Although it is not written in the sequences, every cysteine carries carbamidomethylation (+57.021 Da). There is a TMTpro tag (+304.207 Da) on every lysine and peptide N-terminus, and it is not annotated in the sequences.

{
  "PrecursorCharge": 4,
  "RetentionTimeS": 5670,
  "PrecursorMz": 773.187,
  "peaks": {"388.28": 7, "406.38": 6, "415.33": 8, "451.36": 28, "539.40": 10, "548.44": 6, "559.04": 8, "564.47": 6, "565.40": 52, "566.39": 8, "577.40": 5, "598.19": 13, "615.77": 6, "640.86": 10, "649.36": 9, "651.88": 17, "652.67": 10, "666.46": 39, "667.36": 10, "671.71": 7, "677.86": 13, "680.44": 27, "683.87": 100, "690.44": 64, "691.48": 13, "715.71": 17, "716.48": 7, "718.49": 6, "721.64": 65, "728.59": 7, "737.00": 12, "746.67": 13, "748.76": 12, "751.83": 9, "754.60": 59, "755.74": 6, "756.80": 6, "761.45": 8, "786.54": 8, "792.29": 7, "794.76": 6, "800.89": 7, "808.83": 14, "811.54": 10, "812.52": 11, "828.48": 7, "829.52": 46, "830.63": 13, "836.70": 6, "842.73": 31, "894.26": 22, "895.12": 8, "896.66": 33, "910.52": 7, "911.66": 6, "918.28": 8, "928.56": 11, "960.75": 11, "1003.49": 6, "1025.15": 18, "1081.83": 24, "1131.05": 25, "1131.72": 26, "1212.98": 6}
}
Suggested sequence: NSAIPSELNEKQELVYTNK - very strong, 99%
Chemical formula: C118[13C]21H228N28[15N]6O43
Explained intensity: 44%
Cleavages seen: 12 of 18
Source protein: Optineurin (OPTN, Q96CV9)
Protein positions: 341-359
Residues the ladder does not order: N1-A3, P5-E7, L8-E10
Peak assignments:
690.44  b4
565.40  y2
829.52  y4
666.46  y3
896.66  b11++
451.36  y1
680.44  b10++
1131.05  b15++
1081.83  b14++
1025.15  b13++
830.63  y4 13C
691.48  b4 13C
928.56  y5
812.52  y4-NH3
960.75  b12++
667.36  y3 13C
811.54  y4-H2O
415.33  y4++
566.39  y2 13C
910.52  y5-H2O
548.44  y2-NH3
1003.49  b7
1212.98  b16++
577.40  b3

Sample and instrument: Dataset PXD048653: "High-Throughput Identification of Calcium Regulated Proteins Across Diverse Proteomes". Sample from Homo sapiens. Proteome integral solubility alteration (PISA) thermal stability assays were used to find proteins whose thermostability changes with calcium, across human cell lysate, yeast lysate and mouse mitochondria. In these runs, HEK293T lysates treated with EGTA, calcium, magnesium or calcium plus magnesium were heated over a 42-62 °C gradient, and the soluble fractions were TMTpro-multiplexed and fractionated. The sample: strain: HEK293T; material: cell lysate, soluble fraction after heating; treatment: thermal gradient 42-62 °C (PISA); fraction: 3. Proteolysis was carried out with trypsin. Instrument used: Orbitrap Eclipse. Fragmentation used: CID. Fragment masses are of low resolution, good to about 0.5 m/z.